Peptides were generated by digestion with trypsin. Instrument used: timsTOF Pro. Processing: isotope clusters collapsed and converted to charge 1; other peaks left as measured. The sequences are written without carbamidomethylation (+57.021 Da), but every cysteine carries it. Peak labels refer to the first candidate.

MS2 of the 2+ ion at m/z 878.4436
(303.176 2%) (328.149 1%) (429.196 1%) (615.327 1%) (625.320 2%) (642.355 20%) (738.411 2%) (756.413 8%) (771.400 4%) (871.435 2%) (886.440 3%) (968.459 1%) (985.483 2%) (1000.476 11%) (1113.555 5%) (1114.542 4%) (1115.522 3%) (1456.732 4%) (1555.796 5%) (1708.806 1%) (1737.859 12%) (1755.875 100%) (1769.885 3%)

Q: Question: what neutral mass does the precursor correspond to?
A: Take the m/z, subtract 1.00728, multiply what remains by 2, and you get 1754.873 Da.

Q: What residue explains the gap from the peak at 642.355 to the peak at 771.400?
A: The residue matching the gap of 129.045 is glutamate (E), residue mass 129.043.

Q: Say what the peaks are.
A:
303.176,y2
642.355,y5
771.400,y6
1000.476,y8
1113.555,y9
1456.732,y11
1555.796,y12
429.196,b4
756.413,b6
871.435,b7
985.483,b8
1114.542,b9
625.320,b5-H2O
738.411,b6-H2O
968.459,b8-NH3
1755.875,prec

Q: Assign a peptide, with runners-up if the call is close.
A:
- EAVEK(+86.04)LDNEPEIQR - 90%

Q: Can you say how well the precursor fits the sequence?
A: m/z calculated: 878.4416. Resulting error: +2.3 ppm.